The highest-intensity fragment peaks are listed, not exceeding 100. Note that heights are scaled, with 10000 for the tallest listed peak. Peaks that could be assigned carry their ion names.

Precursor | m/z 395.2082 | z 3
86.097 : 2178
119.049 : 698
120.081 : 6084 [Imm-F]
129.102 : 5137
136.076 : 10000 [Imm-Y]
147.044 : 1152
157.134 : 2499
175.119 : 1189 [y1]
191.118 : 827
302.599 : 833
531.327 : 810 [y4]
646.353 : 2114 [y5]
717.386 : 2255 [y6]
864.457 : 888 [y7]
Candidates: {"YGVFADEKVR": "almost certain"}
Mods: none; Calculated mass: 1182.6033 Da; Explained intensity: 64%; Bond coverage: 5 of 9; Residues the ladder does not order: Y1-V3, E7-V9

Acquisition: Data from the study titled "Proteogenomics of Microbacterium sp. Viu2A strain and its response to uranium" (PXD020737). The sample material stems from Microbacterium sp. Experimental condition: strain: Viu2A. Cleaved with trypsin. The instrument was Q Exactive HF.